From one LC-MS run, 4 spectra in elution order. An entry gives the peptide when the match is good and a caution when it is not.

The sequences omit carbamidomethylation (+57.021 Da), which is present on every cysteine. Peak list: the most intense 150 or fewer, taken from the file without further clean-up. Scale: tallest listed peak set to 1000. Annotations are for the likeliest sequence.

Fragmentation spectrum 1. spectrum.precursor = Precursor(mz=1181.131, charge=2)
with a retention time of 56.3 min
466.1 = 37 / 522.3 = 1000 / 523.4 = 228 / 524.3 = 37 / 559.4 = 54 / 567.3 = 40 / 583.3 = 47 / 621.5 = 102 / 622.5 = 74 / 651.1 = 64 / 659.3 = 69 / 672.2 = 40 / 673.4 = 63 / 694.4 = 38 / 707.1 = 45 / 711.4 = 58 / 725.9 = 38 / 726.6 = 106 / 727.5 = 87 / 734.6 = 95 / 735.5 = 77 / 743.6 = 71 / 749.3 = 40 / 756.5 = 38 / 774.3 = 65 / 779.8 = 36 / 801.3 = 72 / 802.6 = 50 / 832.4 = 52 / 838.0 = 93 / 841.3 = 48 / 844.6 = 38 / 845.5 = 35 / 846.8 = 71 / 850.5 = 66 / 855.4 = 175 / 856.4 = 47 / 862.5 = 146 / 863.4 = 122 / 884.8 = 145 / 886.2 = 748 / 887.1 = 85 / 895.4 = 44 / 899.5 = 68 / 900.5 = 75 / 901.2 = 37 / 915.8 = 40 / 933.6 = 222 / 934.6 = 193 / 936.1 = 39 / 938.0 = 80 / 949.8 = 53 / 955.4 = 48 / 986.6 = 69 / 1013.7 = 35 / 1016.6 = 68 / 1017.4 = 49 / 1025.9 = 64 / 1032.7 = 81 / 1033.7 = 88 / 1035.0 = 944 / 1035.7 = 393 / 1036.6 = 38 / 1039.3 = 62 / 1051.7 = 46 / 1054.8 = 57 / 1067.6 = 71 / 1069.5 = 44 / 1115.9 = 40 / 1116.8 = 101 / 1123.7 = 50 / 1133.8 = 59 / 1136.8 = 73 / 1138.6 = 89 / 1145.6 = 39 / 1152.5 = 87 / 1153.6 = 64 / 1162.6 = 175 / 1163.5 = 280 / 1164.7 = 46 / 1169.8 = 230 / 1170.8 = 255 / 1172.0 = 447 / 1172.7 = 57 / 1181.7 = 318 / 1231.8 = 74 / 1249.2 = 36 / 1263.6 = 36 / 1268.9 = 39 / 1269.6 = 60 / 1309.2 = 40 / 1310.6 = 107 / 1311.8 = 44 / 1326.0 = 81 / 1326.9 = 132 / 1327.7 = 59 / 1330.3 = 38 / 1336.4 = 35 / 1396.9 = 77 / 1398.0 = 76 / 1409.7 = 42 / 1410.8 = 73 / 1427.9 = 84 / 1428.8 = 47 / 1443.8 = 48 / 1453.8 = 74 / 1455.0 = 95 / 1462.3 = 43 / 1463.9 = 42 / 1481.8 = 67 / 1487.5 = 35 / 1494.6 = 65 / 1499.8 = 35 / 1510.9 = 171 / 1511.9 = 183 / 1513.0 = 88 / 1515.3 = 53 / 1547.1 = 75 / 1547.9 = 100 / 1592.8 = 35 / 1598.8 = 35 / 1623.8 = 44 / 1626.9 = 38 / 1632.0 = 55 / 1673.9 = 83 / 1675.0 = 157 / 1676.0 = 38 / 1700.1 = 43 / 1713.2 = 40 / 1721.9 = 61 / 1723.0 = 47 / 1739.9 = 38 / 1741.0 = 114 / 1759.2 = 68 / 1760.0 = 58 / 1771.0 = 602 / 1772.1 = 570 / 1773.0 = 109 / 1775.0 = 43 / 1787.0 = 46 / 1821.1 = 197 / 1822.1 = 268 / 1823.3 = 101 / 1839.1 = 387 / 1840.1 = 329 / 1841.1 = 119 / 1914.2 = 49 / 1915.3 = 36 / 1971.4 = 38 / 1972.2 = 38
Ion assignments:
  522.3 y4
  523.4 y4 iso1
  621.5 y5
  659.3 a6
  734.6 y6
  832.4 b7-H2O
  838.0 y16(2+)
  850.5 b7
  934.6 y8
  938.0 y18(2+)
  1016.6 y9-NH3
  1033.7 y9
  1035.0 y20(2+)
  1116.8 y21(2+)
  1170.8 y10
  1172.0 precursor-H2O(2+)
  1310.6 b13-H2O
  1311.8 b13-H2O iso1
  1326.9 y12
  1409.7 b14-H2O
  1455.0 y14
  1511.9 y15
  1513.0 y15 iso1
  1675.0 y16
  1676.0 y16 iso1
  1741.0 b17
  1771.0 y17-NH3
  1772.1 y17-NH3 iso1
Candidates:
1. EYPPSIYGGAGVHVAQ(+0.98)LVPHLR (0.90)
Modified residues: deamidation on Q16
Chemical formula: C109H165N29O30

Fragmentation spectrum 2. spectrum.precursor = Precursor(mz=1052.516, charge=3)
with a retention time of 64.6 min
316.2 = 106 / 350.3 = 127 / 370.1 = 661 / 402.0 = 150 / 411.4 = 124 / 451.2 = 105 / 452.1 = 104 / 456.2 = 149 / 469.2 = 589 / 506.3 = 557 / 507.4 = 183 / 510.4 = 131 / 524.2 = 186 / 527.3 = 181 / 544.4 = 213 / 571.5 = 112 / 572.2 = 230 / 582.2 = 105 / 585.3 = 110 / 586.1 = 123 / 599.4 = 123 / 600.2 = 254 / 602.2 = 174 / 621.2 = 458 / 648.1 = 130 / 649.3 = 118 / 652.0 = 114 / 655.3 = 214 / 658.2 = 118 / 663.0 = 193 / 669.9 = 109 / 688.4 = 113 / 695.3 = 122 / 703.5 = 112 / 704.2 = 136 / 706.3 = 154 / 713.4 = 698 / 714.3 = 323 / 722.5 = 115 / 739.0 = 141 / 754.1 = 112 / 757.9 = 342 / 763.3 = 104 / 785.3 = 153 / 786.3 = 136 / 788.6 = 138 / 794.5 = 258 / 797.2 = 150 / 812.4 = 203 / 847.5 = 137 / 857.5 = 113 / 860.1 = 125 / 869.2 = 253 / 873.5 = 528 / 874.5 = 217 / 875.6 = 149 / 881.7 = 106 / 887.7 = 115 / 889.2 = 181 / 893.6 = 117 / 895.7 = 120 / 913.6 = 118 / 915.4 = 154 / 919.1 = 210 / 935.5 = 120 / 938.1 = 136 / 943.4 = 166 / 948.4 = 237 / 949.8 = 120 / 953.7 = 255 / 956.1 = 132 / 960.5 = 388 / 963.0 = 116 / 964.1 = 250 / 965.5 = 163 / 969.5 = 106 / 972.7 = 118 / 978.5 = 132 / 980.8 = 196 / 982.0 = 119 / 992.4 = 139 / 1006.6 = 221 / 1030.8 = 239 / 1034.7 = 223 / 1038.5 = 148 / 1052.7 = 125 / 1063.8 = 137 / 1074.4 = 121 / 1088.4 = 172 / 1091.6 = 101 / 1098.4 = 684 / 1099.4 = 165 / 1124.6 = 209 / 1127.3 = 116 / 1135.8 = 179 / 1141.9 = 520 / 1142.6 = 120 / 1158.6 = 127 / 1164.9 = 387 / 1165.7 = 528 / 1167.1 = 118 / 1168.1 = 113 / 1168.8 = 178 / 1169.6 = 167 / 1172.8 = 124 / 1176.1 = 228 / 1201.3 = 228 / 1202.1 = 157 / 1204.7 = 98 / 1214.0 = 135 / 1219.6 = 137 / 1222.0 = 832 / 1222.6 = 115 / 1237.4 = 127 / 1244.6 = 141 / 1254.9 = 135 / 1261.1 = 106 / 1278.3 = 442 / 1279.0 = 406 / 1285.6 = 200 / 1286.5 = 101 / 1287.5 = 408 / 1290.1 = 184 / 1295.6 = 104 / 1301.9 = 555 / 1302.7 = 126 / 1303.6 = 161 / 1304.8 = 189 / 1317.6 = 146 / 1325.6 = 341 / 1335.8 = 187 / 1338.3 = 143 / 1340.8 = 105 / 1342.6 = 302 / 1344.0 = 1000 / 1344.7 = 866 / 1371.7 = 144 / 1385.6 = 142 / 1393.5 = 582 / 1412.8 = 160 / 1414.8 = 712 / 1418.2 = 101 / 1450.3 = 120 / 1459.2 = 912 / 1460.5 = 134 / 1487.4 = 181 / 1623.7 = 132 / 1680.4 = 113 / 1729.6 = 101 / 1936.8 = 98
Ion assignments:
  370.1 b3
  451.2 b4-H2O
  469.2 b4
  506.3 y4
  507.4 y4 iso1
  600.2 b5
  621.2 y5
  713.4 b6
  714.3 b6 iso1
  873.5 b7
  874.5 b7 iso1
  935.5 y17(2+)
  948.4 y8
  960.5 b8
  1063.8 y9
  1098.4 y20(2+)
  1141.9 y21(2+)
  1164.9 y10
  1168.8 b21(2+)
  1222.0 y22(2+)
  1278.3 y23(2+)
  1285.6 b11
  1286.5 b11 iso1
  1301.9 y11
  1302.7 y11 iso1
  1325.6 b24(2+)
  1344.0 y24(2+)
  1393.5 y25(2+)
  1414.8 y12
  1459.2 y26(2+)
Candidates:
1. THMVMLCSPNNPTGTVLHTDEVVDFLAR at M+1 (0.75)
2. THMVMLCSPN(+0.98)NPTGTVLHTDEVVDFLAR (0.20)

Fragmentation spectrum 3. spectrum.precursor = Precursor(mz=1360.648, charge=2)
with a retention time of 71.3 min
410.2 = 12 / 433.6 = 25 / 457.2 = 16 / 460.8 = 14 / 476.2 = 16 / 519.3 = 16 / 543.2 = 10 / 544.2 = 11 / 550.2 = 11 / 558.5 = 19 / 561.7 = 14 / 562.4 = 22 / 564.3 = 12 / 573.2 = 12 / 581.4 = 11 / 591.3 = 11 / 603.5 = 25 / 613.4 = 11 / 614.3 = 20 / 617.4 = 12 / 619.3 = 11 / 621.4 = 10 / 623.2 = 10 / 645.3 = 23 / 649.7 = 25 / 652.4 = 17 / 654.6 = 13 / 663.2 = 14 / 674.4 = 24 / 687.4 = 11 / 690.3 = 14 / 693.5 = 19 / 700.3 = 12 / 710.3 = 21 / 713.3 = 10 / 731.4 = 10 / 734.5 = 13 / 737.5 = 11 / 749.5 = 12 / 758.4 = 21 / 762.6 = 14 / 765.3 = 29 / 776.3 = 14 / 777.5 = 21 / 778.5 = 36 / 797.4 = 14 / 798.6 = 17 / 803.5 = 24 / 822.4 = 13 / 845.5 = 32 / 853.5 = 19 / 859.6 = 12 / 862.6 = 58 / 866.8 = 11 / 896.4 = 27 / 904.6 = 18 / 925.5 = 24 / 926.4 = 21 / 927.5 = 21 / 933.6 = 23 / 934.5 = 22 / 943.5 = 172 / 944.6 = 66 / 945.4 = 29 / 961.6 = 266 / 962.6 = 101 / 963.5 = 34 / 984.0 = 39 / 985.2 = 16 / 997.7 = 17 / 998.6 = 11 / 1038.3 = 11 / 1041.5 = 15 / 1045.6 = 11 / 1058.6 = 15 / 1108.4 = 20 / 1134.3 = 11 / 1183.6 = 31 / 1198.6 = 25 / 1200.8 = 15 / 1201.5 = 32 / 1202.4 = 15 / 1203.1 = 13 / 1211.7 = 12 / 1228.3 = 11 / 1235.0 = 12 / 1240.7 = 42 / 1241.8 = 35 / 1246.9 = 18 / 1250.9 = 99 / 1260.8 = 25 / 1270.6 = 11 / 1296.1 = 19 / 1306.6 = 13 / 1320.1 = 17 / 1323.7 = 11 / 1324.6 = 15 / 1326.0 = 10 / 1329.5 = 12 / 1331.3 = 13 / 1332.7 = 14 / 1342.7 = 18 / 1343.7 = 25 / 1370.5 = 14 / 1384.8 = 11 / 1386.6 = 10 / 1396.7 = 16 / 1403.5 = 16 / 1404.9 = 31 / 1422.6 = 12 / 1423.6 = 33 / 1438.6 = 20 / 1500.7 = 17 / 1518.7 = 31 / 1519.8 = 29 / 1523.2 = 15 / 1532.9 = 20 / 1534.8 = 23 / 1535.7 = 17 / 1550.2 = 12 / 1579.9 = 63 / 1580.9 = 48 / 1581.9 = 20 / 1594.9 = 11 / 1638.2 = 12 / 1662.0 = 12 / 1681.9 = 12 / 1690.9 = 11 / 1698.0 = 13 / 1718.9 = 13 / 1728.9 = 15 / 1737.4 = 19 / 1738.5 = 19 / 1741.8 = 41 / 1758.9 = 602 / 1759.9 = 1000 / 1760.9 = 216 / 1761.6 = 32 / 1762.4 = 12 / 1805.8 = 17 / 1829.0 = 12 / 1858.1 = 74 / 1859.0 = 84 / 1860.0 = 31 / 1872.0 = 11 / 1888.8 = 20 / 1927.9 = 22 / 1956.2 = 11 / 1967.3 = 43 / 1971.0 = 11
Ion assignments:
  674.4 b6-H2O
  845.5 b8-NH3
  862.6 b8
  896.4 y8
  933.6 a9
  943.5 b9-H2O
  961.6 b9
  962.6 b9 iso1
  1183.6 y11
  1240.7 y12
  1241.8 y12 iso1
  1758.9 y16
  1858.1 y17
  1859.0 y17 iso1
Candidates:
1. GQLTEYGLVPEEYGGETMFVDVSAK at M+1 (0.90)
Modified residues: none
Chemical formula: C121H183N27O42S

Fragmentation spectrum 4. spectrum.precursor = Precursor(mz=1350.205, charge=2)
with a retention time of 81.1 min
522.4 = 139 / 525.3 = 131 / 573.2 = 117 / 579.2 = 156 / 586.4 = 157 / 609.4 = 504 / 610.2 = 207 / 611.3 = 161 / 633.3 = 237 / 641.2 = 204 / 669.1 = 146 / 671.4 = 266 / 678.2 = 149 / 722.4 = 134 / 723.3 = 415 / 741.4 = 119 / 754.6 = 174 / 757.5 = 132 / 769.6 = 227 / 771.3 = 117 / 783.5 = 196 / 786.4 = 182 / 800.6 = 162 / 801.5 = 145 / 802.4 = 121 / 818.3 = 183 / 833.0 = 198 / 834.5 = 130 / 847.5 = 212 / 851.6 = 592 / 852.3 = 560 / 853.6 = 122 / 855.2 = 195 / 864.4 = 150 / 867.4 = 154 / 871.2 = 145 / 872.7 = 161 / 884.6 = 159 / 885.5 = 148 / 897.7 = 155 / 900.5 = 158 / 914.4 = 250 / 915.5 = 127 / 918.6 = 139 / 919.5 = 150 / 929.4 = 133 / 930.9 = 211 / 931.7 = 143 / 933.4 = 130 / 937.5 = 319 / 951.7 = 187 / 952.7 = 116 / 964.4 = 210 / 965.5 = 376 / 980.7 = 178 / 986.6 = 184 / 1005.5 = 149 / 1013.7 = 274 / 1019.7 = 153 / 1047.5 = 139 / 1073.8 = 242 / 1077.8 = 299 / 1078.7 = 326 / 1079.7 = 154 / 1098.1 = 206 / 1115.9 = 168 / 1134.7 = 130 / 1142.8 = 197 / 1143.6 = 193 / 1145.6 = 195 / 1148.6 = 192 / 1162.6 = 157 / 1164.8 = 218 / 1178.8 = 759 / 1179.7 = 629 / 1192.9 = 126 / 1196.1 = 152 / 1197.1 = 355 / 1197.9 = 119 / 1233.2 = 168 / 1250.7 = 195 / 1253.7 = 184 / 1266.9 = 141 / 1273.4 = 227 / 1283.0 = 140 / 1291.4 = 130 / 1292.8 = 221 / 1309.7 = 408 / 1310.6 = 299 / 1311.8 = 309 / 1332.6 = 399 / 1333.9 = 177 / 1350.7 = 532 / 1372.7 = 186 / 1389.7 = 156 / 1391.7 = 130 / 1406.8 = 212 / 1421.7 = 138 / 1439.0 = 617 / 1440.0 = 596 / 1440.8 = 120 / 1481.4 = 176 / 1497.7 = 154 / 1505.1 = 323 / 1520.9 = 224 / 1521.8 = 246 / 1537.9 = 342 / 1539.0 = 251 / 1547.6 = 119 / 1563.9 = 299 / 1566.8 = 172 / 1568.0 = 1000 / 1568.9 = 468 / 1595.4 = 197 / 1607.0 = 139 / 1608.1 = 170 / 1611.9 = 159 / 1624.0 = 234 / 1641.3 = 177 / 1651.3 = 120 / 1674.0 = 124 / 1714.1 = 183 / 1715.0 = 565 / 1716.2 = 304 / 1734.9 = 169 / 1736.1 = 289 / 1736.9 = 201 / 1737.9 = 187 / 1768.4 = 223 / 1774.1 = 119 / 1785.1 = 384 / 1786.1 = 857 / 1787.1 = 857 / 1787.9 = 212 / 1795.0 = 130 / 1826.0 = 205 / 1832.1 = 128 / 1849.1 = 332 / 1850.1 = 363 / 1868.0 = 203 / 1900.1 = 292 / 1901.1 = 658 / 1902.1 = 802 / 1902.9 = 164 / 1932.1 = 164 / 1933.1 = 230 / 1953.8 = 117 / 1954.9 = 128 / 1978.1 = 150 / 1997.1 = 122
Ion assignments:
  522.4 y4
  573.2 b5
  609.4 y5
  610.2 y5 iso1
  722.4 y6
  851.6 y7
  897.7 b8-NH3
  914.4 b8
  915.5 b8 iso1
  1077.8 y9
  1178.8 y10
  1179.7 y10 iso1
  1192.9 y20(2+)
  1309.7 y11
  1310.6 y11 iso1
  1372.7 b12-NH3
  1389.7 b12
  1439.0 y12
  1440.0 y12 iso1
  1520.9 b13
  1521.8 b13 iso1
  1566.8 y13
  1714.1 y14
  1734.9 b15
  1785.1 y15
  1900.1 y16
Candidates:
1. LSNEELLDAFKEMTLIELSEFVK at M+1 (0.98)
Modified residues: none
Chemical formula: C122H196N26O40S

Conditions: The sample was prepared from Cutibacterium granulosum DSM 20700. Proteolysis was carried out with trypsin. The peptide ions were fragmented by CID; the mass spectrometer was Orbitrap Fusion Lumos. Low-resolution MS/MS; allow 0.5 m/z on fragment masses.